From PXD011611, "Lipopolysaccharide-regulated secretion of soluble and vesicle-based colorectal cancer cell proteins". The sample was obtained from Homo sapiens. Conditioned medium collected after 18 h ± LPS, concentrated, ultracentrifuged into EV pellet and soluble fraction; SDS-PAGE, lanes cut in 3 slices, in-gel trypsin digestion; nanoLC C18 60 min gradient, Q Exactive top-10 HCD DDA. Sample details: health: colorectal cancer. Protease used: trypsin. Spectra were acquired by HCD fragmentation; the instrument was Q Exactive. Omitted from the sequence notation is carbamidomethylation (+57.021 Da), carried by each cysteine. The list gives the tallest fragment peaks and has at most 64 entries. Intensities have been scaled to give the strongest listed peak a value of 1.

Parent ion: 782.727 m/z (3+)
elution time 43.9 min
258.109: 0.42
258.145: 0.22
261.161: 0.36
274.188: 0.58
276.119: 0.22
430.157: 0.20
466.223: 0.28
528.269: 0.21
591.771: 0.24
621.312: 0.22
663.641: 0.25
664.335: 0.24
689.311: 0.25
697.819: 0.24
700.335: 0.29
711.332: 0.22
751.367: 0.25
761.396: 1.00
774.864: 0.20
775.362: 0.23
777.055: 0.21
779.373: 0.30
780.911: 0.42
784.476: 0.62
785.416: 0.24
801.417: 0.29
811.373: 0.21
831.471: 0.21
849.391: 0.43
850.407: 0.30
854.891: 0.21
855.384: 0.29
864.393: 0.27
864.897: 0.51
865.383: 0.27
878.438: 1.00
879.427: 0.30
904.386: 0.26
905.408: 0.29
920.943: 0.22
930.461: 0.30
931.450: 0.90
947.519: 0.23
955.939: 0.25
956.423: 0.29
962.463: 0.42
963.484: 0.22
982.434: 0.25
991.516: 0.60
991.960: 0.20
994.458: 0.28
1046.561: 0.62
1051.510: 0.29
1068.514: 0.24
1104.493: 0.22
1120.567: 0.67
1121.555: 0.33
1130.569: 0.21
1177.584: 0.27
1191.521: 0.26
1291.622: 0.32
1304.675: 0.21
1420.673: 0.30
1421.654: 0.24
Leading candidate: SFRHPGYSTQTHVNDLM[Oxidation]LVK 90%
Modified residues: oxidation on M17 | Formula: C103H160N30O31S | Calculated monoisotopic mass: 2345.1586 Da | Bond coverage: 5 of 19 | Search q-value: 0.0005 | Species: Homo sapiens | Neutral mass: 2345.159 Da | Order not fixed by the main ion series: S1-H4, P5-H12, V13-D15, L18-K20
Peak labels:
258.109: 0.42 (unknown)
258.145: 0.22 (unknown)
261.161: 0.36 (unknown)
274.188: 0.58 (unknown)
276.119: 0.22 (unknown)
430.157: 0.20 (unknown)
466.223: 0.28 (unknown)
528.269: 0.21 (b4+)
591.771: 0.24 (unknown)
621.312: 0.22 (unknown)
663.641: 0.25 (unknown)
664.335: 0.24 (b6-H2O+)
689.311: 0.25 (unknown)
697.819: 0.24 (unknown)
700.335: 0.29 (b12++)
711.332: 0.22 (unknown)
751.367: 0.25 (unknown)
761.396: 1.00 (precursor-CH4SO+++)
774.864: 0.20 (unknown)
775.362: 0.23 (unknown)
777.055: 0.21 (precursor-NH3+++)
779.373: 0.30 (unknown)
780.911: 0.42 (unknown)
784.476: 0.62 (unknown)
785.416: 0.24 (unknown)
801.417: 0.29 (unknown)
811.373: 0.21 (unknown)
831.471: 0.21 (unknown)
849.391: 0.43 (unknown)
850.407: 0.30 (unknown)
854.891: 0.21 (unknown)
855.384: 0.29 (b15-H2O++)
864.393: 0.27 (b15++)
864.897: 0.51 (b15++ isotope)
865.383: 0.27 (unknown)
878.438: 1.00 (unknown)
879.427: 0.30 (unknown)
904.386: 0.26 (unknown)
905.408: 0.29 (unknown)
920.943: 0.22 (b16++)
930.461: 0.30 (unknown)
931.450: 0.90 (unknown)
947.519: 0.23 (y8+)
955.939: 0.25 (unknown)
956.423: 0.29 (unknown)
962.463: 0.42 (unknown)
963.484: 0.22 (unknown)
982.434: 0.25 (unknown)
991.516: 0.60 (unknown)
991.960: 0.20 (unknown)
994.458: 0.28 (b17++)
1046.561: 0.62 (unknown)
1051.510: 0.29 (unknown)
1068.514: 0.24 (unknown)
1104.493: 0.22 (unknown)
1120.567: 0.67 (unknown)
1121.555: 0.33 (y19-NH3++)
1130.569: 0.21 (unknown)
1177.584: 0.27 (unknown)
1191.521: 0.26 (unknown)
1291.622: 0.32 (unknown)
1304.675: 0.21 (unknown)
1420.673: 0.30 (unknown)
1421.654: 0.24 (unknown)